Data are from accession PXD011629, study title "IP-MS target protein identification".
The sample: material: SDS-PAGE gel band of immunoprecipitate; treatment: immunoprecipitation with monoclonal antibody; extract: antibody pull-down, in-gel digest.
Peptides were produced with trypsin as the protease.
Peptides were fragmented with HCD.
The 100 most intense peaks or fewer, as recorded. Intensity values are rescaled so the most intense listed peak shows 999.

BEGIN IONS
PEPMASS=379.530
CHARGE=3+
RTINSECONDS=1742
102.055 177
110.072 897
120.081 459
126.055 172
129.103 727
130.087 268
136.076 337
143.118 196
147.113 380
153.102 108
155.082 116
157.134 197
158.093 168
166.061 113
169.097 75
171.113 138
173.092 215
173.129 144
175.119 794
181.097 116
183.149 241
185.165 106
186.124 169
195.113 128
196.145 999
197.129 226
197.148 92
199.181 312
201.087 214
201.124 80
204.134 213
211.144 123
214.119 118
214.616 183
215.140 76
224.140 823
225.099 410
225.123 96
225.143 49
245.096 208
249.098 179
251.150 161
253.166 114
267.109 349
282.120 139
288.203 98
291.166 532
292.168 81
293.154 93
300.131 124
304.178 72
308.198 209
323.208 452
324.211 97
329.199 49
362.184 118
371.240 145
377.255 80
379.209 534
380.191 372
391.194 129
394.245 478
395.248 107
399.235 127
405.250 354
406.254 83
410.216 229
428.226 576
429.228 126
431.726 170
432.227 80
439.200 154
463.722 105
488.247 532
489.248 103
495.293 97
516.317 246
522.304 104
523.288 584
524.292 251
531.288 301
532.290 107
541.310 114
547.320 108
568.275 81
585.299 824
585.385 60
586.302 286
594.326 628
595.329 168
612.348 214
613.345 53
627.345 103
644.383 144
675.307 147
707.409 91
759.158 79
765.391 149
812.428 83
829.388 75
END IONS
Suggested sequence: LPPPM[Oxidation]PPSER
Certainty: secure, 99%
Runners-up: -
Modifications: oxidation on M5 | Protein match: Calcium homeostasis endoplasmic reticulum protein (CHERP, Q8IWX8) | Protein positions: 676-685 | Species: Homo sapiens
Peak annotations: imm. E 102.055; y(1)-NH3+ 158.093; y(1)+ 175.119; a(2)+ 183.149; b(2)+ 211.144; y(5)++ 293.154; b(3)+ 308.198; a(4)+ 377.255; y(3)+ 391.194; b(4)+ 405.250; b(4)+ isotope 406.254; y(8)-CH4SO++ 431.726; y(8)-CH4SO++ isotope 432.227; y(8)++ 463.722; y(4)+ 488.247; y(4)+ isotope 489.248; y(5)-NH3+ 568.275; y(5)+ 585.299; y(5)+ isotope 586.302; y(7)-CH4SO+ 765.391; y(7)+ 829.388